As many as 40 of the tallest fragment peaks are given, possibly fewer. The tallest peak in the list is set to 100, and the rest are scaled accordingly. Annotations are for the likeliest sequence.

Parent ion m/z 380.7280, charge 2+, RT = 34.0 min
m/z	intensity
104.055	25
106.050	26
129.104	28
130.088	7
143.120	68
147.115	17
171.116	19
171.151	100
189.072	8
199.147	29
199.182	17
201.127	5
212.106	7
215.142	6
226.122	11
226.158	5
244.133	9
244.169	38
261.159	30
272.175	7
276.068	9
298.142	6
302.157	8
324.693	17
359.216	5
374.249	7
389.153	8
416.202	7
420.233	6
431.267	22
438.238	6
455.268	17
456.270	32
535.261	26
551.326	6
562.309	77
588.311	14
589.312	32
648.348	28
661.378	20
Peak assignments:
  147.115 y1
  261.159 y2
  374.249 y3
  431.267 y4
  562.309 y5
  661.378 y6
  199.147 b2
  129.104 y1-H2O
  130.088 y1-NH3
  244.133 y2-NH3
  171.151 a2
  143.120 internal GL-CO
  171.116 internal GL
  189.072 internal MG
  302.157 internal MGL
  416.202 internal MGLN
  104.055 imm. M
Candidates, best first:
1. VVMGLNK, probability 0.99
Modified residues: none | Molecular formula: C33H61N9O9S | Mass error: +13.3 ppm | Share of listed intensity explained: 59% | Taxon: Carnobacterium divergens | Neutral mass: 759.441 Da | Stretches of unproven order: none

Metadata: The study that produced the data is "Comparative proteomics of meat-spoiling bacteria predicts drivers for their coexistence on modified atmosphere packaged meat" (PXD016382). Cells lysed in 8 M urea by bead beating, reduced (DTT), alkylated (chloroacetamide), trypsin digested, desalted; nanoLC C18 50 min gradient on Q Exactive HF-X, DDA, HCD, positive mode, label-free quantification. Digestion: trypsin. Precursors were fragmented using HCD; instrument: Q Exactive HF-X.